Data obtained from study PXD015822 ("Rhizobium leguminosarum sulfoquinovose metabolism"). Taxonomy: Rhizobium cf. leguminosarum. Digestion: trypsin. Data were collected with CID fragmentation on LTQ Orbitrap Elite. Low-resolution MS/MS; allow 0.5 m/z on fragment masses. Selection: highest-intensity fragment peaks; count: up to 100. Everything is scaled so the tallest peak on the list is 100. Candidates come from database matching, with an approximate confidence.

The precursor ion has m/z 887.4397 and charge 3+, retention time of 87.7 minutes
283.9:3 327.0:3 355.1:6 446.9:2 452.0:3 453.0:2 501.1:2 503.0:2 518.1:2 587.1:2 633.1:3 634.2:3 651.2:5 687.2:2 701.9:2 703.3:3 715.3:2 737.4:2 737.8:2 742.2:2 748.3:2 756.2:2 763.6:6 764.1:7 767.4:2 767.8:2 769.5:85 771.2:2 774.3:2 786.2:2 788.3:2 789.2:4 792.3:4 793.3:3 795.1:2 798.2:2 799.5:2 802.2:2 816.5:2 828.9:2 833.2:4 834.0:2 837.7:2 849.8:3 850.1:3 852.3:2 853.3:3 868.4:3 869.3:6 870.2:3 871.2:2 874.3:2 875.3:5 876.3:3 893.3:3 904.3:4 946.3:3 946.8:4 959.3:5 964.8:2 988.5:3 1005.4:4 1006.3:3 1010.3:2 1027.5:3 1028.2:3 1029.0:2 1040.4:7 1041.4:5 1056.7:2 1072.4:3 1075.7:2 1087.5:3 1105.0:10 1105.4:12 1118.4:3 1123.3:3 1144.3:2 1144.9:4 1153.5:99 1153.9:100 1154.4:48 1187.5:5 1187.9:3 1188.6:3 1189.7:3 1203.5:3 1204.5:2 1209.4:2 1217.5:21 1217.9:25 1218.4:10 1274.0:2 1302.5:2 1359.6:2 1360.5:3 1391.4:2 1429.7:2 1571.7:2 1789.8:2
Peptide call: LLGAPPGYVGFDQGGLLTDGVDQHPH
Est. probability: 99%
Next best: none close
Theoretical neutral mass: 2659.3031 Da | Precursor error: -2.2 ppm | Explained intensity: 39% | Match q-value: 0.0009 | Measured neutral mass: 2659.297 Da | Specificity: one end was not made by the enzyme
Peak annotations: 355.1 = b4, 633.1 = y5, 769.5 = y22(3+) or b8, 789.2 = y7, 904.3 = y8, 946.3 = y18(2+), 1005.4 = y9, 1006.3 = y9 iso1, 1105.4 = y21(2+), 1118.4 = y10, 1153.9 = y22(2+), 1187.5 = b12, 1217.9 = y24(2+), 1274.0 = y25(2+), 1429.7 = b15